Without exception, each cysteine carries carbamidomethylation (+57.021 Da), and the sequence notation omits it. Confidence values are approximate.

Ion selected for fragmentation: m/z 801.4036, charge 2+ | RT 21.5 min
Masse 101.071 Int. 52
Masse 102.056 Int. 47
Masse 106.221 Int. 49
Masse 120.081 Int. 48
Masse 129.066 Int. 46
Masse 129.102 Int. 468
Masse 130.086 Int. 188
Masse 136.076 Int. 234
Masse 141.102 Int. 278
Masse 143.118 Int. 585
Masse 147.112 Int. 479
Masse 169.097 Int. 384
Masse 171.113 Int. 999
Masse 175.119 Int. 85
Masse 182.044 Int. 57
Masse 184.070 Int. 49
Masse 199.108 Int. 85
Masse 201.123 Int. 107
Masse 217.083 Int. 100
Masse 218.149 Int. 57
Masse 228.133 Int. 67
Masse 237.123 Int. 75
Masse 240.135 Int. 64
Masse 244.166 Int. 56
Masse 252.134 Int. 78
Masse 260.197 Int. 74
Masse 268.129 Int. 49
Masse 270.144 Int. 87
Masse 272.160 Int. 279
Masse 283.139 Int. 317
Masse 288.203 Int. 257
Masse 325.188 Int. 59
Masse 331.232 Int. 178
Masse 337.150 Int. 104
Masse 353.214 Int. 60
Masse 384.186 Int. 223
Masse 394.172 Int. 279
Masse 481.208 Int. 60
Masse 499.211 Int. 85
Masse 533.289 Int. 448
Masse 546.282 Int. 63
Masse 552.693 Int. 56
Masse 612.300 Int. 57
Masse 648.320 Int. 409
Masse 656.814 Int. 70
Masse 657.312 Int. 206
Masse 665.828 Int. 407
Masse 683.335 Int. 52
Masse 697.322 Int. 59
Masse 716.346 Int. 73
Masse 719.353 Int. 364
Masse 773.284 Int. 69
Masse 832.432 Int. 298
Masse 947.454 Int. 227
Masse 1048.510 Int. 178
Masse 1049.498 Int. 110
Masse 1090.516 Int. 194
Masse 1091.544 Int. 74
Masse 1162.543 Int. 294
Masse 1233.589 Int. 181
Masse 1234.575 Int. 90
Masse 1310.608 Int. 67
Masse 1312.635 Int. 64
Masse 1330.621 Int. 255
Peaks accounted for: 147.112 y1; 260.197 y2; 331.232 y3; 533.289 y5; 648.320 y6; 719.353 y7; 832.432 y8; 947.454 y9; 1048.510 y10; 1162.543 y11; 1233.589 y12; 665.828 y13^2+; 716.346 y14^2+; 171.113 b2; 272.160 b3; 129.102 y1-H2O; 130.086 y1-NH3; 1312.635 y13-H2O; 656.814 y13-H2O^2+; 657.312 y13-NH3^2+; 143.118 a2; 244.166 a3; 141.102 internal-PA-CO; 169.097 internal-PA; 199.108 internal-TP; 201.123 internal-VT; 217.083 internal-TD; 252.134 internal-TPA-H2O; 270.144 internal-TPA; 283.139 internal-PAN; 384.186 internal-TPAN; 499.211 internal-PANTD; 612.300 internal-PANTDL
Candidates, best first:
1) AVTPANTDLAN[Deamidated]SDALK: confident, 99%
Theoretical neutral mass: 1600.7944 Da | Taxon: Homo sapiens

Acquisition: Source organism: Homo sapiens. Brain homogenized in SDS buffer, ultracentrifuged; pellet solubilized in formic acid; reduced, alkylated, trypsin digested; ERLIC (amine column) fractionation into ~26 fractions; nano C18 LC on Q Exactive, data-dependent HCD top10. Experimental condition: run type: fraction series; material: post-mortem brain tissue; clinical group: dementia; fraction: ERLIC fraction 16. Fragmentation = HCD.